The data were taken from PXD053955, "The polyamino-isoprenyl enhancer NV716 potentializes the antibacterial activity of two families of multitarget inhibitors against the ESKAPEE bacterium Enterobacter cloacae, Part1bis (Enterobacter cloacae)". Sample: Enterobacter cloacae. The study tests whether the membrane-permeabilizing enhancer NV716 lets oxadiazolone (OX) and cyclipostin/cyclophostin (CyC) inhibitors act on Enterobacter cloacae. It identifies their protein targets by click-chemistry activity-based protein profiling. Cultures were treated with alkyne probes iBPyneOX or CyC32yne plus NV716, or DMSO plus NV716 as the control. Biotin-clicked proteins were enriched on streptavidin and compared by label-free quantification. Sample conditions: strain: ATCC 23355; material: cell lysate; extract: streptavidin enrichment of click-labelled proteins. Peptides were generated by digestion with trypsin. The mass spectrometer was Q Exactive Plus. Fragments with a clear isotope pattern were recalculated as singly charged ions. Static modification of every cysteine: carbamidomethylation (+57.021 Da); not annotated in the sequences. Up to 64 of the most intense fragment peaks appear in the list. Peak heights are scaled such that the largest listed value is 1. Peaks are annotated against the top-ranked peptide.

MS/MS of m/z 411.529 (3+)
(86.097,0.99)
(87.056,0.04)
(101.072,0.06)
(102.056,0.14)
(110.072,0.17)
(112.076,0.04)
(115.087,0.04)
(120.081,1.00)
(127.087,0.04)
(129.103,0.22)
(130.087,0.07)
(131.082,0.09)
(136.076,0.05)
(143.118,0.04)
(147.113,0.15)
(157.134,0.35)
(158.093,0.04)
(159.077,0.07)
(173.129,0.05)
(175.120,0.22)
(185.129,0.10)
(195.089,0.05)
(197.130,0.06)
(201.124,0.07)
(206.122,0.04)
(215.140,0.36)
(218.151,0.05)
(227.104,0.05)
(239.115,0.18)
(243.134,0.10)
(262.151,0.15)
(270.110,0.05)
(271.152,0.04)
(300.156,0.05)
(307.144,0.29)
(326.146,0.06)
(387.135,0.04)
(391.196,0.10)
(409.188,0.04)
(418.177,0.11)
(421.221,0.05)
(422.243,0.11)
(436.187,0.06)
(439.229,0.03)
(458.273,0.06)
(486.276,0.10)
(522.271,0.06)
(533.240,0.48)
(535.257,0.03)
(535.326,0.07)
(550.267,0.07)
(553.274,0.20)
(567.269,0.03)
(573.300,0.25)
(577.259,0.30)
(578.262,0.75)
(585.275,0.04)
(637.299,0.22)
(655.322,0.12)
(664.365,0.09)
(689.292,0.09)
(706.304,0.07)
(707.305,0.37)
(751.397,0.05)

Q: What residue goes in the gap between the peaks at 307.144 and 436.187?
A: A gap of 129.043 fits glutamate (E), residue mass 129.043.

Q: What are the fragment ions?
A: y1 (147.11), y2 (307.14), y3 (436.19), y4 (533.24), b2 (239.12), b3 (326.15), b4 (439.23), b5 (553.27), y1-H2O (129.10), y1-NH3 (130.09), y3-H2O (418.18), b4-H2O (421.22), internal SL-CO (173.13), internal SL (201.12), internal PE (227.10), internal PEC (387.14), imm L/I (86.10), imm N (87.06), imm E (102.06), imm H (110.07), imm F (120.08)

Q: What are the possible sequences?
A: THSLNFPECK (near certain)

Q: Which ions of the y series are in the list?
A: y1, y2, y3 and y4.

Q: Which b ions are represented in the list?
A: b2, b3, b4 and b5.

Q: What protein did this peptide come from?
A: DNA (cytosine-5-)-methyltransferase (HWQ14_02125, A0A7H8U9X6), residues 40 to 49.

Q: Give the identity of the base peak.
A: Identity of m/z 120.081: imm F - the immonium ion of phenylalanine.